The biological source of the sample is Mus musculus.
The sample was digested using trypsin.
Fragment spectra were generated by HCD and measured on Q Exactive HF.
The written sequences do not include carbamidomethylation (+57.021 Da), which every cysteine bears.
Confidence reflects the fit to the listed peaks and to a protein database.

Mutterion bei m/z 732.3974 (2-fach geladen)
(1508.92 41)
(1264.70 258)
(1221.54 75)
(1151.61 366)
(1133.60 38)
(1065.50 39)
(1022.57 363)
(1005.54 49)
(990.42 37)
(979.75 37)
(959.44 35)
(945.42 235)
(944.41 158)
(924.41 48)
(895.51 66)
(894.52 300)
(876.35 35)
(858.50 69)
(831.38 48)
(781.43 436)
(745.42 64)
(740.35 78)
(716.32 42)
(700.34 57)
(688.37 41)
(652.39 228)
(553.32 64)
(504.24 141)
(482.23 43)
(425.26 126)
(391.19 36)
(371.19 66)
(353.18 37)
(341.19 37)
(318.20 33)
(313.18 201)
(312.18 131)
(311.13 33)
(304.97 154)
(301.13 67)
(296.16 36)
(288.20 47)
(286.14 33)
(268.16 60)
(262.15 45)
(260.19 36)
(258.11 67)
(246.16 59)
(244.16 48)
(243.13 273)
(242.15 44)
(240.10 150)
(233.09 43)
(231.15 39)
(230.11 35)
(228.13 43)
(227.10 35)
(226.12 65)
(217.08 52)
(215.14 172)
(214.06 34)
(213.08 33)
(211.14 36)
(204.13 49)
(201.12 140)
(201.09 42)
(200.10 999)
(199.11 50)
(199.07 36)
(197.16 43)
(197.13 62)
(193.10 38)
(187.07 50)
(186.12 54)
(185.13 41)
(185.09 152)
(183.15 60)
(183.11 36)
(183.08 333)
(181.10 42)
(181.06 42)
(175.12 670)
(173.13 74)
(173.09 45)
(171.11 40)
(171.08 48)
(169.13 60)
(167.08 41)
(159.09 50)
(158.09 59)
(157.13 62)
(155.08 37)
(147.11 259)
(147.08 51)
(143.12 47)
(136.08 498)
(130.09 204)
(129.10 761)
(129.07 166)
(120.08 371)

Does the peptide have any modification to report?
No, none to report.

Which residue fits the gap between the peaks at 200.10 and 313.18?
Observed 113.08, residue mass 113.08, matched to leucine or isoleucine (L/I).

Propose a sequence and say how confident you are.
{"AQLEQLEVQLHR": "99%"}

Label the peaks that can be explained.
| m/z | ion |
|---|---|
| 158.09 | y1-NH3 |
| 175.12 | y1 |
| 183.08 | b2-NH3 |
| 200.10 | b2 |
| 215.14 | internal LE-CO |
| 228.13 | internal VQ |
| 230.11 | internal EQ-CO |
| 240.10 | internal EQ-H2O |
| 242.15 | internal QL |
| 243.13 | internal LE |
| 258.11 | internal EQ |
| 296.16 | b3-NH3 |
| 312.18 | y2 |
| 313.18 | b3 |
| 353.18 | internal QLE-H2O |
| 371.19 | internal QLE |
| 425.26 | y3 |
| 553.32 | y4 |
| 652.39 | y5 |
| 688.37 | y11-NH3^2 |
| 781.43 | y6 |
| 894.52 | y7 |
| 1005.54 | y8-NH3 |
| 1022.57 | y8 |
| 1133.60 | y9-H2O |
| 1151.61 | y9 |
| 1264.70 | y10 |

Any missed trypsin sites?
There are none.

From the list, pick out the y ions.
y1, y2, y3, y4, y5, y6, y7, y8, y9 and y10.